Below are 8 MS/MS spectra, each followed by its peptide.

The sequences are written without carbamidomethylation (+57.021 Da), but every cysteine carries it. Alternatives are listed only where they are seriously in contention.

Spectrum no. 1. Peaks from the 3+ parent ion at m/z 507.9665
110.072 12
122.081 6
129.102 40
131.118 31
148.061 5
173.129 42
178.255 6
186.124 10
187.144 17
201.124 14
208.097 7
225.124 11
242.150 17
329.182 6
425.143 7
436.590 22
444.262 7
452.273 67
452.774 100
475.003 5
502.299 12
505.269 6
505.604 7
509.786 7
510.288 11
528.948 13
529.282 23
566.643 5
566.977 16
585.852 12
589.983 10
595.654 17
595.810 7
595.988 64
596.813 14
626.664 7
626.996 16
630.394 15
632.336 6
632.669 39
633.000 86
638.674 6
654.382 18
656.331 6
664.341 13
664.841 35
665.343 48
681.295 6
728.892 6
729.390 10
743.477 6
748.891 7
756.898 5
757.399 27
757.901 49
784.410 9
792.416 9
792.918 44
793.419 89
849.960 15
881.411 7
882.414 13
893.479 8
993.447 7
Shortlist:
1. TLHKNNALKVVRE (0.90)
Bonds covered: 6 of 12
Marked peaks: 110.072 immonium H, 148.061 y1, 187.144 a2, 436.590 y11(3+), 502.299 y4, 585.852 y10(2+), 630.394 y5, 654.382 y11(2+), 743.477 y6

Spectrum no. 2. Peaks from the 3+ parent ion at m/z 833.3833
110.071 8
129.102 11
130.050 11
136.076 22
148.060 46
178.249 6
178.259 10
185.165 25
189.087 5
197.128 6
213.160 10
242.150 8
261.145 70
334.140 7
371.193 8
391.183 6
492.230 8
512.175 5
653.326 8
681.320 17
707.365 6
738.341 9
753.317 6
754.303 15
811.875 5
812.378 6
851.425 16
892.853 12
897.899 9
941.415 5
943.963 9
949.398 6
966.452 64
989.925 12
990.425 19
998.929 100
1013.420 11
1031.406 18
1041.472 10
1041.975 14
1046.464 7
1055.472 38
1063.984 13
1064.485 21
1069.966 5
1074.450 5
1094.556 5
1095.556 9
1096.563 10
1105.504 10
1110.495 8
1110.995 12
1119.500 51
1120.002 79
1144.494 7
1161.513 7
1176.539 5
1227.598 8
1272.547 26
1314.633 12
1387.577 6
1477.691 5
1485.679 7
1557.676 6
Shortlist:
1. VISDEHGIDPTGTYHGDSDLQLE (0.99)
Bonds covered: 13 of 22
Marked peaks: 110.071 immonium H, 130.050 y1-18, 136.076 immonium Y, 148.060 y1, 185.165 a2, 213.160 b2, 242.150 int. LQ, 261.145 y2, 371.193 y3-18, 653.326 a6, 681.320 b6, 738.341 b7, 811.875 b15(2+), 812.378 b15(2+) M+1, 851.425 b8, 897.899 b17(2+), 941.415 b18(2+), 966.452 b9, 989.925 b19-18(2+), 990.425 b19-18(2+) M+1, 998.929 b19(2+), 1046.464 b20-18(2+), 1055.472 b20(2+), 1110.495 b21-18(2+), 1110.995 b21-17(2+), 1119.500 b21(2+), 1120.002 b21(2+) M+1, 1485.679 b14

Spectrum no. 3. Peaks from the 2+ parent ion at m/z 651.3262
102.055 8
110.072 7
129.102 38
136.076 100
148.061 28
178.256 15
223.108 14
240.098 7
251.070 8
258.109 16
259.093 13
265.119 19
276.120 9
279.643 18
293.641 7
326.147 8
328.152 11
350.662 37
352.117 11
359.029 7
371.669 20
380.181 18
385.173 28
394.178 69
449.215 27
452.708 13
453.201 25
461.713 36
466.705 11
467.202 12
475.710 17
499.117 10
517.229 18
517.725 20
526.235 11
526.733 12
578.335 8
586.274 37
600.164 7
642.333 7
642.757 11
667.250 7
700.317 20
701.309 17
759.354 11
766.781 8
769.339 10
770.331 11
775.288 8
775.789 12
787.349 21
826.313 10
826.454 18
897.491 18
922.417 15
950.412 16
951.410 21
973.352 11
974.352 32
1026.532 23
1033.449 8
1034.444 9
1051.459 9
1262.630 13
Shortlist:
1. GTAQQRLAAEQE (0.90)
Bonds covered: 5 of 11
Marked peaks: 102.055 immonium E, 148.061 y1, 258.109 y2-18, 259.093 y2-17, 276.120 y2, 642.333 b6, 826.454 b8, 897.491 b9, 1026.532 b10

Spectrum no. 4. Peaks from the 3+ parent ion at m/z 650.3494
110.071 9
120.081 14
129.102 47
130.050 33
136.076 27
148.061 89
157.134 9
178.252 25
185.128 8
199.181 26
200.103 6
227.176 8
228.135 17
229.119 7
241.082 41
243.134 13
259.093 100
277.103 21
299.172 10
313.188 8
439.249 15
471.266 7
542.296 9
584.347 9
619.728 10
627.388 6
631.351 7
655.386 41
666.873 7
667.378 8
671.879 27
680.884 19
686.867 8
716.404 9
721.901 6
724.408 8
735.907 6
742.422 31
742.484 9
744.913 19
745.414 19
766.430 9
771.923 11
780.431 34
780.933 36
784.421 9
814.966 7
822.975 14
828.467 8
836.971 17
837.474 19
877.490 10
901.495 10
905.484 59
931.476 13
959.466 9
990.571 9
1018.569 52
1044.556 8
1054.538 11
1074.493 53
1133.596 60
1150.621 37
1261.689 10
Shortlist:
1. LNSRLASYLDKVQALEE (0.99)
Bonds covered: 14 of 16
Marked peaks: 130.050 y1-18, 136.076 immonium Y, 148.061 y1, 157.134 int. LA-28, 185.128 int. LA, 200.103 int. QA, 228.135 b2, 229.119 int. LD, 243.134 int. LE, 259.093 y2-18, 277.103 y2, 299.172 int. VQA, 313.188 int. QAL, 471.266 b4, 584.347 b5, 631.351 b11(2+), 655.386 b6, 671.879 b12-18(2+), 680.884 b12(2+), 724.408 b7-18, 735.907 b13-18(2+), 742.422 b7, 744.913 b13(2+), 745.414 b13(2+) M+1, 771.923 b14-17(2+), 780.431 b14(2+), 780.933 b14(2+) M+1, 828.467 b15-17(2+), 836.971 b15(2+), 837.474 b15(2+) M+1, 877.490 a8, 901.495 b16(2+), 905.484 b8, 931.476 y8, 990.571 a9, 1018.569 b9, 1044.556 y9, 1133.596 b10, 1261.689 b11

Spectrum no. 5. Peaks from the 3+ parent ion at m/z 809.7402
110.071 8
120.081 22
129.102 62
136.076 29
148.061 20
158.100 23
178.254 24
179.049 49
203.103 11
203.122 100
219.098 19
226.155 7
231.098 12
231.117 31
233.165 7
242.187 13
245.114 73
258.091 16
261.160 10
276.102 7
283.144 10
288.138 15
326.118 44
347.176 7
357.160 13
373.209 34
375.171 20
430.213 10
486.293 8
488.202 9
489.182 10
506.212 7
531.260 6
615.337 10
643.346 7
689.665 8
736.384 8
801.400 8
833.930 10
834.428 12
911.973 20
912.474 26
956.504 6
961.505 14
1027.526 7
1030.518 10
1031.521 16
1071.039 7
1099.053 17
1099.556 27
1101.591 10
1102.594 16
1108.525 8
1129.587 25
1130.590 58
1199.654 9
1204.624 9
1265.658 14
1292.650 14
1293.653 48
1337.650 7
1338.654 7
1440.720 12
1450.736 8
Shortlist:
1. MVGSMVGVYNGKTFNQVEIKPE (0.99)
Bonds covered: 13 of 21
Marked peaks: 120.081 immonium F, 136.076 immonium Y, 148.061 y1, 203.122 a2, 231.117 b2, 245.114 y2, 258.091 int. GSM-18, 276.102 int. GSM, 288.138 b3, 347.176 a4, 357.160 b4-18, 373.209 y3, 375.171 b4, 486.293 y4, 488.202 b5-18, 506.212 b5, 615.337 y5, 833.930 y14(2+), 834.428 y14(2+) M+1, 911.973 y16(2+), 912.474 y16(2+) M+1, 956.504 y8, 961.505 y17(2+), 1099.053 y20(2+), 1099.556 y20(2+) M+1, 1204.624 y10

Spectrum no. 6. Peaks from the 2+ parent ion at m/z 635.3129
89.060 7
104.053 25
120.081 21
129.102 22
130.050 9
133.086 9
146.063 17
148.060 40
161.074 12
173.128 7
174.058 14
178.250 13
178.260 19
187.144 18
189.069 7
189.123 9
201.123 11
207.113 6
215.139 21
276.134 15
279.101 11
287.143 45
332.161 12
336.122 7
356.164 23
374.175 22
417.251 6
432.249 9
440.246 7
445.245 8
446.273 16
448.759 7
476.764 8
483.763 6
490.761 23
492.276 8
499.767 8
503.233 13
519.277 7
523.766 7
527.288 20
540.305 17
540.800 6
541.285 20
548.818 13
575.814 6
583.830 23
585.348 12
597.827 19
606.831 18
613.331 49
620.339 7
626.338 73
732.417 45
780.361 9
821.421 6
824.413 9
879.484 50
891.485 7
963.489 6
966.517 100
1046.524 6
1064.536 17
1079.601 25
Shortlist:
1. TLFQPSFIGME (0.99)
Bonds covered: 6 of 10
Marked peaks: 104.053 immonium M, 120.081 immonium F, 130.050 y1-18, 148.060 y1, 187.144 a2, 215.139 b2, 279.101 y2, 336.122 y3, 780.361 y7, 821.421 b7

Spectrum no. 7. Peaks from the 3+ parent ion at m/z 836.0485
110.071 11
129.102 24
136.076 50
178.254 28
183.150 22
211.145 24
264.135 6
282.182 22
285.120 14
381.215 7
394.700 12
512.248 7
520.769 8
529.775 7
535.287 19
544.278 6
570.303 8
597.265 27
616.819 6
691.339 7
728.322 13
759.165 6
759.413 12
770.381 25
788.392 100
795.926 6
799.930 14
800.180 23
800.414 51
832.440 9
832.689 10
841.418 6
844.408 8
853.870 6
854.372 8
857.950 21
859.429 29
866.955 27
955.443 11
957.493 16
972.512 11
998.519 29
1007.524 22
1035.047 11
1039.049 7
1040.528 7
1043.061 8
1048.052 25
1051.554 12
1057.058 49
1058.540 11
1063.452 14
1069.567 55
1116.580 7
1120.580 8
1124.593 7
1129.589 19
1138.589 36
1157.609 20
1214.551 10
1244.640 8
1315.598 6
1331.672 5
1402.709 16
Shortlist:
1. MNRVLADPSDDTKGFFDPNTHE (0.90)
Bonds covered: 6 of 21
Marked peaks: 110.071 immonium H, 285.120 y2, 597.265 y5, 800.414 b7, 853.870 y15(2+), 854.372 y15(2+) M+1, 955.443 b17(2+), 1063.452 y9, 1214.551 b11, 1315.598 b12

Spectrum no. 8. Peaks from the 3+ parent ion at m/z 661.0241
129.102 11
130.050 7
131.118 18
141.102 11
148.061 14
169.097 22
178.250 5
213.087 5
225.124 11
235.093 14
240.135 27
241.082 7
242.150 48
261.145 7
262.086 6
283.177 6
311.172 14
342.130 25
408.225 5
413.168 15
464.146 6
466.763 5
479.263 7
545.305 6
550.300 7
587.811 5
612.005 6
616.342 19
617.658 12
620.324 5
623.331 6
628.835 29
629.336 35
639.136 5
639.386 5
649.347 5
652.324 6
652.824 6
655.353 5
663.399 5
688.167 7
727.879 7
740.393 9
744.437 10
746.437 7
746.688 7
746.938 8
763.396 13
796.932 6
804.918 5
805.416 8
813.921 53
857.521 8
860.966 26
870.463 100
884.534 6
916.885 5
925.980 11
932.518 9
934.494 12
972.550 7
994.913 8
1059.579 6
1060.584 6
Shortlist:
1. LQITAGRHGDSVRNSKIE (0.99)
Bonds covered: 8 of 17
Marked peaks: 130.050 y1-18, 148.061 y1, 225.124 b2-17, 242.150 b2, 261.145 y2, 466.763 y8(2+), 623.331 y17(3+), 655.353 precursor-17(3+), 727.879 y13(2+), 763.396 y14(2+), 804.918 y15-18(2+), 805.416 y15-18(2+) M+1, 813.921 y15(2+), 860.966 b16(2+), 870.463 y16(2+), 925.980 y17-17(2+), 932.518 y8, 934.494 y17(2+)

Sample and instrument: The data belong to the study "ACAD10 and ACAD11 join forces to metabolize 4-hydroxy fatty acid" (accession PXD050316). This one is from Homo sapiens. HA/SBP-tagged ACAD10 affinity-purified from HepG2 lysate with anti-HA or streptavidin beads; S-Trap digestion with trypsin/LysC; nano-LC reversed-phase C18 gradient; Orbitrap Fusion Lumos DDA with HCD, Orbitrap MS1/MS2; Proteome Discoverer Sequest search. Conditions of this sample: material: cell lysate affinity pull-down; extract: anti-HA pull-down. Run on Orbitrap Fusion Lumos, fragmented with HCD.